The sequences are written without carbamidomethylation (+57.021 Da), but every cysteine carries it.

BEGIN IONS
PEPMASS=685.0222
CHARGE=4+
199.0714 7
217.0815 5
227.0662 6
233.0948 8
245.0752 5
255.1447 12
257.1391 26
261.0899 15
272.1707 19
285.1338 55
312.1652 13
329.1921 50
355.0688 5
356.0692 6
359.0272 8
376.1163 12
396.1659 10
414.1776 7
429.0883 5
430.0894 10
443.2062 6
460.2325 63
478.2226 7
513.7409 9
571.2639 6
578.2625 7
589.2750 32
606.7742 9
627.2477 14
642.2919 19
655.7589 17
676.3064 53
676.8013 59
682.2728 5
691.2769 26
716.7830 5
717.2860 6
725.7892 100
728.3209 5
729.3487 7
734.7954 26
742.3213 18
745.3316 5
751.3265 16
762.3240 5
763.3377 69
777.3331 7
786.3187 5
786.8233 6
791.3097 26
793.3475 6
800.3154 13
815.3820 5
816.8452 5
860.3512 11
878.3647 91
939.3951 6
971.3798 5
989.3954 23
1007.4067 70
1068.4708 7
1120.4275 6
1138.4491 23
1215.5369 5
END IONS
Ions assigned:
272.1707 → y2
329.1921 → y3
460.2325 → y4
589.2750 → y5
676.3064 → y6
763.3377 → y7
878.3647 → y8
1007.4067 → y9
1138.4491 → y10
285.1338 → b2
414.1776 → b3
815.3820 → b7
627.2477 → b11^2
655.7589 → b12^2
691.2769 → b13^2
734.7954 → b14^2
800.3154 → b15^2
255.1447 → y2-17
312.1652 → y3-17
443.2062 → y4-17
571.2639 → y5-18
745.3316 → y7-18
860.3512 → y8-18
989.3954 → y9-18
1120.4275 → y10-18
396.1659 → b3-18
478.2226 → b9-98^2
513.7409 → b10-98^2
578.2625 → b11-98^2
606.7742 → b12-98^2
642.2919 → b13-98^2
682.2728 → b13-18^2
725.7892 → b14-18^2
751.3265 → b15-98^2
791.3097 → b15-18^2
816.8452 → b16-98^2
257.1391 → a2
199.0714 → ES-18 internal
217.0815 → ES internal
227.0662 → ED-18 internal
233.0948 → ME-28 internal
245.0752 → ED internal
261.0899 → ME internal
376.1163 → MED internal
Rank 1: HFESTGRAS(+79.97)AEGASMMEDSSEMGPR
Certainty: 0.50
Other candidates: HFES(+79.97)TGRASAEGASMMEDSSEMGPR 0.40; HFEST(+79.97)GRASAEGASMMEDSSEMGPR 0.05
The site of the modification is ambiguous.
Measured neutral mass: 2736.060 Da

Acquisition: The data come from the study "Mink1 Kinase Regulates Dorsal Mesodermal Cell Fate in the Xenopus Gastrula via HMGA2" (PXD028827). Species sampled: Xenopus tropicalis. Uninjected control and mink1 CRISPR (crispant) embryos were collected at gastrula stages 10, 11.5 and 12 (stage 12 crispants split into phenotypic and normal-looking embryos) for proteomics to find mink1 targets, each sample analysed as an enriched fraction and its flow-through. Conditions of this sample: material: whole embryo lysate, soluble fraction; genotype: mink1 crispant; treatment: Cas9 with mink1 sgRNA injection; time: stage 12. Instrument | LTQ Orbitrap Elite.